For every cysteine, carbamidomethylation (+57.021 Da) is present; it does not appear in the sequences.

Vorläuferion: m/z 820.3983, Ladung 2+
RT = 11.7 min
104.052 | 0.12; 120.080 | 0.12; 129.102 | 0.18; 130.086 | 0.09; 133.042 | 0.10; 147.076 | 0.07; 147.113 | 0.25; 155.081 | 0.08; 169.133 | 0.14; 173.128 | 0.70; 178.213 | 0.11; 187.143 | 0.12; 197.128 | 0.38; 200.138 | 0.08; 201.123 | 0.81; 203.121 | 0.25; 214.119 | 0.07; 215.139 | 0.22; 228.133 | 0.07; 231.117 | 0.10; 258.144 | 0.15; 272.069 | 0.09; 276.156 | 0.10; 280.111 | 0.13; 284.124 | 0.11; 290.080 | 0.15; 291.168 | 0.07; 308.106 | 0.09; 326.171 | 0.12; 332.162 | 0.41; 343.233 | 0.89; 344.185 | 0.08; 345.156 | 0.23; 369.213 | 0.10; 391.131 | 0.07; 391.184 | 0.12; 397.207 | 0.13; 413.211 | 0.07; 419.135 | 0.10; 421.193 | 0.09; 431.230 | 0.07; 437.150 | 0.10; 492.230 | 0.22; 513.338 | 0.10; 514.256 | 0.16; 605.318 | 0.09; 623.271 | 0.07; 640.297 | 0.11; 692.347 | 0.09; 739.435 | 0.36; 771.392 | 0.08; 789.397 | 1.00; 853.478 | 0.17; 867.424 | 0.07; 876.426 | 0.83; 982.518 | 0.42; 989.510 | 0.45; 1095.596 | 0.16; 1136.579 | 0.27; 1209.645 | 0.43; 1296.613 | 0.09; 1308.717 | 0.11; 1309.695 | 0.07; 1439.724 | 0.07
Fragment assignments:
- y_1 +K, 147.11
- y_2 +E, 276.16
- y_3 +D, 391.18
- y_4 +T, 492.23
- y_5 +L, 605.32
- y_6 +S, 692.35
- y_7 +P, 789.40
- y_8 +S, 876.43
- y_9 +L, 989.51
- y_10 +F, 1136.58
- y_11 +C, 1296.61
- b_2 +LT, 215.14
- b_3 +E, 344.19
- y_1-H2O, 129.10
- y_1-NH3, 130.09
- y_2-H2O, 258.14
- y_7-H2O, 771.39
- y_11-NH3(2+), 640.30
- b_2-H2O, 197.13
- b_3-H2O, 326.17
- a_2, 187.14
- int(TEC), 391.13
- int(ECF-H2O), 419.14
- int(CFL), 421.19
- int(ECF), 437.15
- imm F, 120.08
- imm C(cam), 133.04
ID: LTECFLSPSLTDEK
Match confidence: 99%
Chemical formula: C71H114N16O26S
Calculated mass: 1638.7811 Da
Precursor error: +0.6 ppm
Share of listed intensity explained: 44%
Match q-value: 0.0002
Measured neutral mass: 1638.782 Da

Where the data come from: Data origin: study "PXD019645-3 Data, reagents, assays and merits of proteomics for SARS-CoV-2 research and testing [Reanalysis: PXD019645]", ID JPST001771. Conditions of this sample: material: cells. The protease here was trypsin. These spectra were measured on Orbitrap Fusion Lumos.